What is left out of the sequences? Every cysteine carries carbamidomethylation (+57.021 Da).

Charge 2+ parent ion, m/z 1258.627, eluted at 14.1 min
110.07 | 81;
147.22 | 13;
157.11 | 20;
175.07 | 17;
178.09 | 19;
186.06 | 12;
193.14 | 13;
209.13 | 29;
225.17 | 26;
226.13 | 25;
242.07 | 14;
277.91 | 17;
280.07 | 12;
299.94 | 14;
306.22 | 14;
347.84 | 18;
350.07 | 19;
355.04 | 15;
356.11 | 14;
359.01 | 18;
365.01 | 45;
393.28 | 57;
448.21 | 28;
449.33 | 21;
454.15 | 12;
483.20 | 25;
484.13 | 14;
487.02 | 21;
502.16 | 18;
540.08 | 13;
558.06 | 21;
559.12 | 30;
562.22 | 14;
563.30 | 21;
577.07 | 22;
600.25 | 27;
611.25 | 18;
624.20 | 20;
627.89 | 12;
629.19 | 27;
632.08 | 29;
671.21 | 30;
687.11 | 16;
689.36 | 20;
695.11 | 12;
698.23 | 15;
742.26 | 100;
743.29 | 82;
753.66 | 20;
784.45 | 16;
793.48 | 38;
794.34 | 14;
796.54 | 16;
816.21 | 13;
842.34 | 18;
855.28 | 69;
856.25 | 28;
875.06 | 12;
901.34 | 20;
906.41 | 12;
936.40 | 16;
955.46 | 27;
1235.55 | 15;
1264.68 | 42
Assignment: IAAHSFDIVIADPPYLSEECLR, probability 0.90
Modifications: only the fixed ones
Intensity explained: 35%
Cleavages seen: 8 of 21
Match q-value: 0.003
Order taken from the database: I1-H4, S5-D7, V9-Y15, S17-E18, C20-L21
Fragment annotation: 175.07 y1; 448.21 y3; 577.07 y4; 793.48 y6; 906.41 y7; 393.28 b4; 742.26 b7; 855.28 b8; 559.12 y4-H2O; 936.40 b9-H2O; 1235.55 b12-H2O; 157.11 a2 or y1-H2O; 110.07 immonium H; 794.34 y6 M+1; 856.25 b8 M+1

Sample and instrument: The proteins had been digested by trypsin. Instrument for these spectra: Orbitrap Fusion Lumos. MS2 resolution: low (0.5 m/z tolerance).